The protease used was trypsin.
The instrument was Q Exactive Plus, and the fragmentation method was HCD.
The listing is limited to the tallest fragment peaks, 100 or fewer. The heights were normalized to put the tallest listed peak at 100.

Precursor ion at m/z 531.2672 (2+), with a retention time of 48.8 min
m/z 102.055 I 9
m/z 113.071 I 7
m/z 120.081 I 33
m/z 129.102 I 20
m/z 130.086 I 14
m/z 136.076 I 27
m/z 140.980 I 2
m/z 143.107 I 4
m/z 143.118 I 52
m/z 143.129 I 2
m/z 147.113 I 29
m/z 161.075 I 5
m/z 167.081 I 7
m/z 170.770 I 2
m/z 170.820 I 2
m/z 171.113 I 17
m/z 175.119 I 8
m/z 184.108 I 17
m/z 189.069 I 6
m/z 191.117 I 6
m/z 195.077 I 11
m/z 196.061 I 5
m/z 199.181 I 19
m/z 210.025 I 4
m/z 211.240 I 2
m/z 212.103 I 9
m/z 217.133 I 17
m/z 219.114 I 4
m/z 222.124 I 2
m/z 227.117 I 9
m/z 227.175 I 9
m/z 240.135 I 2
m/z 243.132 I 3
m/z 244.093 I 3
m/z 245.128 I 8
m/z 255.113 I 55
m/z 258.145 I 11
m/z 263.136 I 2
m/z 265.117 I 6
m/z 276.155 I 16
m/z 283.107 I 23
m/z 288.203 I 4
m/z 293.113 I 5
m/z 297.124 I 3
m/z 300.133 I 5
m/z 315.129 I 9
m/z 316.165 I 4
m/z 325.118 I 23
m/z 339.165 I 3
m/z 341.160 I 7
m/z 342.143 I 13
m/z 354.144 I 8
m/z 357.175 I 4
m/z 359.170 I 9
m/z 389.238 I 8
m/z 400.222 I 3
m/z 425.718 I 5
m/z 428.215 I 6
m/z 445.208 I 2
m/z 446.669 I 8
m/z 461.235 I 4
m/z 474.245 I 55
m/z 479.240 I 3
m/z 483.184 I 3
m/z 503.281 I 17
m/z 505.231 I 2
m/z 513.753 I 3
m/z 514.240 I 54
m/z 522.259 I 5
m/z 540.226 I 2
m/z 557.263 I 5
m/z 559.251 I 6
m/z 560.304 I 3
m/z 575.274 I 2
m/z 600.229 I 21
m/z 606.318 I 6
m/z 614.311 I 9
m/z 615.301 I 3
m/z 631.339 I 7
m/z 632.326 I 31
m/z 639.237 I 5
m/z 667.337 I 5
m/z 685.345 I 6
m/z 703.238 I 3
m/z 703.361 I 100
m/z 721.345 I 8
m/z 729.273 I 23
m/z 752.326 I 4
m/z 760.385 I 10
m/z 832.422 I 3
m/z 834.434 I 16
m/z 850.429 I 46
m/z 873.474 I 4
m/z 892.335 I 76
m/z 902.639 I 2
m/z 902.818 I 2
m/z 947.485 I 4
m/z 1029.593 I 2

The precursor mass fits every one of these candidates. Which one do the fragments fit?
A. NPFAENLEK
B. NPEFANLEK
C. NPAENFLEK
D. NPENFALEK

Candidate A.

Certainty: 0.99
Matched peaks: 703.361 (y6); 474.245 (y8++); 850.429 (y7); 120.081 (imm. F); 632.326 (y5); 147.113 (y1); 129.102 (y1-H2O); 503.281 (y4); 184.108 (a2); 276.155 (y2); 130.086 (y1-NH3); 342.143 (b3-NH3); 258.145 (y2-H2O); 195.077 (b2-NH3); 359.170 (b3); 315.129 (internal-AEN); 614.311 (y5-H2O); 212.103 (b2); 102.055 (imm. E); 389.238 (y3); 341.160 (b3-H2O); 559.251 (b5); 428.215 (internal-AENL); 685.345 (y6-H2O); 425.718 (y7++); 522.259 (precursor-H2O++); 947.485 (y8); 357.175 (internal-ENL); 316.165 (internal-PFA); 339.165 (internal-ENL-H2O); 832.422 (y7-H2O); 615.301 (y5-NH3); 445.208 (internal-PFAE)